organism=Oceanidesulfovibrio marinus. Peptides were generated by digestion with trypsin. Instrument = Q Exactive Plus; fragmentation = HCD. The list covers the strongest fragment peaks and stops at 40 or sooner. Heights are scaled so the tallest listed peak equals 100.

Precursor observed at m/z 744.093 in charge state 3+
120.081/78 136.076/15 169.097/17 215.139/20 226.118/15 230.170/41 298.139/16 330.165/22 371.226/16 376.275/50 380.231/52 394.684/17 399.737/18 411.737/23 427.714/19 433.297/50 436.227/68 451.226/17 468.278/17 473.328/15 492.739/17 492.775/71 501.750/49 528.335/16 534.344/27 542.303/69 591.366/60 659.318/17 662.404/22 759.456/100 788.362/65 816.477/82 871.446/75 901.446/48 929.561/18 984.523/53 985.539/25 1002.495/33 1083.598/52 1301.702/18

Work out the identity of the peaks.
376.28 (y1); 433.30 (y2); 534.34 (y3); 591.37 (y4); 662.40 (y5); 759.46 (y6); 380.23 (y6²⁺); 816.48 (y7); 929.56 (y8); 528.34 (b3); 871.45 (b6); 984.52 (b7); 1083.60 (b8); 1301.70 (b10); 371.23 (y6-H2O²⁺); 399.74 (y7-H2O²⁺); 169.10 (internal-PA); 226.12 (internal-GPA); 120.08 (immonium F); 230.17 (cleaved tag)

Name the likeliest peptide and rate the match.
1. (tmt)-AVQNNDLVFAIGPAGTGK(tmt) | 99%

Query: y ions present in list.
y1, y2, y3, y4, y5, y6, y7 and y8.

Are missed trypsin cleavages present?
Zero missed sites.